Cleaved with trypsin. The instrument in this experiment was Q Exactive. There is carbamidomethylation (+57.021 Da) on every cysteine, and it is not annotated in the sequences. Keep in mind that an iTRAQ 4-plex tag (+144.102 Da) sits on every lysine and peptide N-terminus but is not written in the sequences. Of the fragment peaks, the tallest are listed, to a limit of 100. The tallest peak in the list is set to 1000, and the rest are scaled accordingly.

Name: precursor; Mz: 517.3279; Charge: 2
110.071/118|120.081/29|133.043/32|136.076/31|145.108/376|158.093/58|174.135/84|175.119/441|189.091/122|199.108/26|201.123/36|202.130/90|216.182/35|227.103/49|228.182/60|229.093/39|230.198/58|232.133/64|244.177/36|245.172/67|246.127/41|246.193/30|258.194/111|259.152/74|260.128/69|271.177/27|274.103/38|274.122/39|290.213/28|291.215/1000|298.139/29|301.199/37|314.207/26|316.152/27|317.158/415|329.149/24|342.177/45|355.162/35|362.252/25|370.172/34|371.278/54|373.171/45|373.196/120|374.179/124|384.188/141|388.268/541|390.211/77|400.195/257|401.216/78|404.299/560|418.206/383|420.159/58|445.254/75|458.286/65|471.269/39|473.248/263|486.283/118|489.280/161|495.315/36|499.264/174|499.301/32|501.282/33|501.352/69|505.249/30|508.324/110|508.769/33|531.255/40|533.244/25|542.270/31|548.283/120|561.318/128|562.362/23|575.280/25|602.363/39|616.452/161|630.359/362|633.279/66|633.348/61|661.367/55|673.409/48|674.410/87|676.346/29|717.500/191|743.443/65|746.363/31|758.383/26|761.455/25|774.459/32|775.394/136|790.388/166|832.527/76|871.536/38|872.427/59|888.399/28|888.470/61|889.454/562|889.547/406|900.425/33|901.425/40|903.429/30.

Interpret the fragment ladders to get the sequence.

Taking the precursor at m/z 517.3279 with its charge of 2+, we get a neutral mass of 1032.641 Da.

The y series is read from the C-terminus and starts from water plus a proton (19.018):
y1 291.215: +272.197 = K(+144.10)
y2 404.299: +113.084 = L/I
y4 616.452: +212.153 = a gap consistent with L/I + V
y5 717.500: +101.048 = T
y6 832.527: +115.027 = D
From the final y ion to the full peptide (MH+): 201.12 = G with the terminal +144.10

b ladder, starting at 1.007 for a proton, read from the N-terminus:
b1 202.130: +201.123 = G with the terminal +144.10
b2 317.158: +115.028 = D
b3 418.206: +101.048 = T
b5 630.359: +212.153 = a gap consistent with L/I + V
b6 743.443: +113.084 = L/I
Whole peptide (MH+, less water) minus the last b ion: 272.19 = K(+144.10)

Sequence with mass gaps: GDT<gap 212.153>LK. Mass does not tell L from I, so L stands for either.

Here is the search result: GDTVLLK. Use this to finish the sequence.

VL accounts for the 212.153 gap (calc. 212.152).
Peptide mass: 1032.642 Da (calculated).

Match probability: 85%
Matched peaks: y1 (291.215), y2 (404.299), y4 (616.452), y5 (717.500), y6 (832.527), b1 (202.130), b2 (317.158), b3 (418.206), b5 (630.359), b6 (743.443), b3-18 (400.195), b4-18 (499.264), a1 (174.135), a3 (390.211), a5 (602.363), prec-18^2 (508.324), int. DTV-18 (298.139), int. TVL (314.207), int. DTV (316.152), cleaved tag (145.108)